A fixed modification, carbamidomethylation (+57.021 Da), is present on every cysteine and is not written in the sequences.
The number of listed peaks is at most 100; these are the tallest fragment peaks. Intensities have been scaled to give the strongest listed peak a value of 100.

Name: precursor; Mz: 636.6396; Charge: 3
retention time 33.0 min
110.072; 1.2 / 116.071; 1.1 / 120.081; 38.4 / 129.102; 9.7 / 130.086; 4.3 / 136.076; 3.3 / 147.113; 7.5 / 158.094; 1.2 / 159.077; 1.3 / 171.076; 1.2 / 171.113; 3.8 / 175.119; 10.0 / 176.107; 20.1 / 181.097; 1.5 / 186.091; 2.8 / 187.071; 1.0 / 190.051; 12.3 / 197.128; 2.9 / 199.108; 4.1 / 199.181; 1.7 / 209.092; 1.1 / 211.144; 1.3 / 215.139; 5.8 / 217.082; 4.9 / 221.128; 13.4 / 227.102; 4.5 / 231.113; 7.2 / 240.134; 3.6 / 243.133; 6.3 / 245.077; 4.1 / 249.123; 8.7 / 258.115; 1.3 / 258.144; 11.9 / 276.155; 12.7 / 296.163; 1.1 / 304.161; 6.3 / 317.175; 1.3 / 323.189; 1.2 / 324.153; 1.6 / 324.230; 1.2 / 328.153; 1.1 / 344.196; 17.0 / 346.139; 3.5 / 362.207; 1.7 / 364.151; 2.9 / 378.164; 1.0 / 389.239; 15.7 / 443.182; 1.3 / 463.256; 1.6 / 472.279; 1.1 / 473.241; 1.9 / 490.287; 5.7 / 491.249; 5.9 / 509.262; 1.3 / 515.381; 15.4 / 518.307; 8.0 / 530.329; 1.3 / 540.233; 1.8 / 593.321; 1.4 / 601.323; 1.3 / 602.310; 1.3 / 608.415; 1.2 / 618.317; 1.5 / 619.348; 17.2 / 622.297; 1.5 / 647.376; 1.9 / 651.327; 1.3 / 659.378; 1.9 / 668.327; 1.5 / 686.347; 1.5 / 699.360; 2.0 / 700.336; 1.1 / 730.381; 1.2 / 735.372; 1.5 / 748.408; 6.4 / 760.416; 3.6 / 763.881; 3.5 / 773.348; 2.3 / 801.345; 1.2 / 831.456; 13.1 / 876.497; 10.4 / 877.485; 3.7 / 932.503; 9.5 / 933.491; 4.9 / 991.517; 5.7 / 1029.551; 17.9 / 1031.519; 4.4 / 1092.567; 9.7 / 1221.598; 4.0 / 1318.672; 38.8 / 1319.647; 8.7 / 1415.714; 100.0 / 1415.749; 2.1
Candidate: FTDEPPETDKETPFVR - firm, 99%
Monoisotopic mass: 1906.8949 Da | Matched intensity: 59% | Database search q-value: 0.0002 | Protein's organism: Apis mellifera | Observed mass: 1906.897 Da | Order not shown by the fragments: F1-T2, P13-V15
Fragment annotation: 175.119 (y1+); 518.307 (y4+); 619.348 (y5+); 748.408 (y6+); 876.497 (y7+); 991.517 (y8+); 1092.567 (y9+); 1221.598 (y10+); 1318.672 (y11+); 1415.714 (y12+); 249.123 (b2+); 364.151 (b3+); 158.094 (y1-NH3+); 730.381 (y6-H2O+); 602.310 (y10-H2O++); 651.327 (y11-NH3++); 699.360 (y12-H2O++); 763.881 (y13-H2O++); 231.113 (b2-H2O+); 346.139 (b3-H2O+); 221.128 (a2+); 171.113 (int(TP-CO)); 181.097 (int(TP-H2O)); 199.108 (int(TP)); 209.092 (int(EP-H2O)); 217.082 (int(TD)); 227.102 (int(EP)); 240.134 (int(KE-H2O)); 245.077 (int(DE)); 258.144 (int(KE)); 324.153 (int(EPP)); 328.153 (int(PET)); 344.196 (int(PFV)); 540.233 (int(PPETD)); 668.327 (int(PPETDK)); 120.081 (imm F)

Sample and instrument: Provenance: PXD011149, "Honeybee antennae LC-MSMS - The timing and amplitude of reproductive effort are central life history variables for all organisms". Source organism: Apis mellifera. For digestion, trypsin was used. MS/MS acquired on Q Exactive.